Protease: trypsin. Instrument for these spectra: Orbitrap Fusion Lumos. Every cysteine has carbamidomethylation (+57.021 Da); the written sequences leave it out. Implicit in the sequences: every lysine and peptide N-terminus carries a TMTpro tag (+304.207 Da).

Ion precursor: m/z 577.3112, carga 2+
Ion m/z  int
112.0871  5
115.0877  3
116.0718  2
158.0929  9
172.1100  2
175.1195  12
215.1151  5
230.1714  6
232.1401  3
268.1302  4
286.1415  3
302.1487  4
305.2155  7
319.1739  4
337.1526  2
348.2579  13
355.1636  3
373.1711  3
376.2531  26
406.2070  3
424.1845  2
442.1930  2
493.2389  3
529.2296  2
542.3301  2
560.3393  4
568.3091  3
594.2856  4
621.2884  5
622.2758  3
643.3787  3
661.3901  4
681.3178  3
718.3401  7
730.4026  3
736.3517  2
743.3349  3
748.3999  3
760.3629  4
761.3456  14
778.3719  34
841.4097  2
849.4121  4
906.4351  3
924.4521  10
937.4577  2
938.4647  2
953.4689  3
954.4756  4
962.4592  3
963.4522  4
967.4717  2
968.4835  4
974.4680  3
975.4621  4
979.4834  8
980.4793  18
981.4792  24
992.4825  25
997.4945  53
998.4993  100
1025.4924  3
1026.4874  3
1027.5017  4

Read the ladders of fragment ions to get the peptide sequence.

Precursor (2+) at m/z 577.3112: neutral mass 1152.608 Da.

Stepping through the y ions from the C-terminus, beginning from water plus a proton (19.018):
y1 175.1195: +156.1017 = R
y2 232.1401: +57.0206 = G
y3 319.1739: +87.0338 = S
y4 406.2070: +87.0331 = S
y5 493.2389: +87.0319 = S
y6 594.2856: +101.0467 = T
y7 681.3178: +87.0322 = S
y8 778.3719: +97.0541 = P
Mass difference, last y ion to MH+: 375.24 = A with the terminal +304.21

From a start of one proton (1.007), the b ions read from the N-terminal end:
b1 376.2531: +375.2458 = A with the terminal +304.21
b3 560.3393: +184.0862 = perhaps P + S (order unknown)
b4 661.3901: +101.0508 = T

Match = APSTSSSGR, mass (calc.) = 1152.606 Da.

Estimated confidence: 99%
Interpreted peaks: y1 at 175.1195 | y2 at 232.1401 | y3 at 319.1739 | y4 at 406.2070 | y5 at 493.2389 | y6 at 594.2856 | y7 at 681.3178 | y8 at 778.3719 | b1 at 376.2531 | b3 at 560.3393 | b4 at 661.3901 | y1-NH3 at 158.0929 | y2-NH3 at 215.1151 | y3-NH3 at 302.1487 | y8-H2O at 760.3629 | y8-NH3 at 761.3456 | b3-H2O at 542.3301 | b4-H2O at 643.3787 | b5-H2O at 730.4026 | a1 at 348.2579 | precursor-H2O²⁺ at 568.3091 | internal PST-H2O at 268.1302 | internal PST at 286.1415 | internal PSTS at 373.1711 | imm(R-NH3) at 112.0871 | cleaved tag at 305.2155